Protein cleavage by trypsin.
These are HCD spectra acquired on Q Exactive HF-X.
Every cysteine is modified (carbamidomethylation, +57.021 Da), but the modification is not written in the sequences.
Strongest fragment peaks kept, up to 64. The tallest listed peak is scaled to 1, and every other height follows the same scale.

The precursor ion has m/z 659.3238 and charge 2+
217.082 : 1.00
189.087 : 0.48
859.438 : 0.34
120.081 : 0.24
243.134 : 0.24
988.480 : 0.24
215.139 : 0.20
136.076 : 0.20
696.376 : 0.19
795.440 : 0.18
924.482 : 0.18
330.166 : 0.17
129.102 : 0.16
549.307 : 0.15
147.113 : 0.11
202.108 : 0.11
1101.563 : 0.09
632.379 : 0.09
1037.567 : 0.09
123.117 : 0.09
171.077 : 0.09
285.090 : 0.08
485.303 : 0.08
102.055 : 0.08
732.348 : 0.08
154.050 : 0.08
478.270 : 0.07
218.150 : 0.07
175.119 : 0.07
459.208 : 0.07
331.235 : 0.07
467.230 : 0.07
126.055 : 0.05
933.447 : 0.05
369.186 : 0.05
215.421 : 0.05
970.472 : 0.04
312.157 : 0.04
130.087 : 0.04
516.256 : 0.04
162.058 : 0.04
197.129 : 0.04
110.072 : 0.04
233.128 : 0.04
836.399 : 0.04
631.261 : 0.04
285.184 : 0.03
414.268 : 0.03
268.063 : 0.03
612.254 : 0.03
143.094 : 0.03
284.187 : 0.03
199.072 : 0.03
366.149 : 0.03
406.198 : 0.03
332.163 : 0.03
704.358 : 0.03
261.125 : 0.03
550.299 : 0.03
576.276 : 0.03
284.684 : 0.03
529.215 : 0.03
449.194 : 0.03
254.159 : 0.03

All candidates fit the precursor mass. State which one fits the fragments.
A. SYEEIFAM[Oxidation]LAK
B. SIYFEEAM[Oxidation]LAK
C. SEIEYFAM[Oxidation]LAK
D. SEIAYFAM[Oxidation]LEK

It is C, SEIEYFAM[Oxidation]LAK. Series b and y, matched ions: 6 for A, 5 for B, 12 for C and 5 for D.

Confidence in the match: firm, 99%
Fragment ions: 147.113 = y1 +K | 218.150 = y2 +A | 331.235 = y3 +L | 478.270 = y4 +M[Oxidation] | 549.307 = y5 +A | 696.376 = y6 +F | 859.438 = y7 +Y | 988.480 = y8 +E | 1101.563 = y9 +I | 217.082 = b2 +SE | 330.166 = b3 +I | 459.208 = b4 +E | 129.102 = y1-H2O | 130.087 = y1-NH3 | 414.268 = y4-CH4SO | 632.379 = y6-CH4SO | 795.440 = y7-CH4SO | 924.482 = y8-CH4SO | 970.472 = y8-H2O | 1037.567 = y9-CH4SO | 199.072 = b2-H2O | 312.157 = b3-H2O | 189.087 = a2 | 215.139 = internal EI-CO | 243.134 = internal EI | 261.125 = internal M[Oxidation]L | 332.163 = internal AM[Oxidation]L | 366.149 = internal FAM[Oxidation] | 406.198 = internal IEY | 529.215 = internal YFAM[Oxidation] | 102.055 = E immonium | 120.081 = F immonium | 136.076 = Y immonium